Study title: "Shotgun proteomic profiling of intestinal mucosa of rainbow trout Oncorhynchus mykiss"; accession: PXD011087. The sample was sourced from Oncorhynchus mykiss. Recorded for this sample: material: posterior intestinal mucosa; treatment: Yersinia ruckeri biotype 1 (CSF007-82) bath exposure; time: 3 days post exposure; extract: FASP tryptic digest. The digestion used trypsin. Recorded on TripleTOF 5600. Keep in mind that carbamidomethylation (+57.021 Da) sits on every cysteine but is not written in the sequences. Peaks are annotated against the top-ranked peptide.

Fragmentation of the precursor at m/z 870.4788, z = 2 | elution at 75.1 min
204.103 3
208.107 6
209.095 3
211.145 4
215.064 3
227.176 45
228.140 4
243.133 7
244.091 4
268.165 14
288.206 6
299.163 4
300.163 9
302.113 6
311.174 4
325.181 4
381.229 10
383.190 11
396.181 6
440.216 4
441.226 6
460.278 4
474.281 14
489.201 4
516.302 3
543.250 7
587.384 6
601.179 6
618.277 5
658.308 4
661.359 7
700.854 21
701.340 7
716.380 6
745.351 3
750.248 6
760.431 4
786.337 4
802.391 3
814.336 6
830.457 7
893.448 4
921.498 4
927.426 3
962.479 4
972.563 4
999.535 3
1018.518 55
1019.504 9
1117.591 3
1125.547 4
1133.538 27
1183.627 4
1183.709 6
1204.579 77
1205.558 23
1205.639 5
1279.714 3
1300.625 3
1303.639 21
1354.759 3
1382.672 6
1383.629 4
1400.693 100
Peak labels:
1400.693  y(12)
1204.579  y(10)
1018.518  y(8)
227.176  b(2)
1133.538  y(9)
1303.639  y(11)
700.854  y(12)^2
268.165  internal-PVA
474.281  y(3)
383.190  internal-PVAD
830.457  y(6)
243.133  internal-EI
288.206  y(2)
1382.672  y(12)-H2O
211.145  internal-IP
244.091  internal-NE
440.216  internal-PVADG
Sequences that fit:
* LLIPVADGMNEIWLR (confidence 99%)
Modifications: none
Chemical formula: C80H130N20O21S
Calculated mass: 1738.9440 Da
Precursor mass error: -0.6 ppm
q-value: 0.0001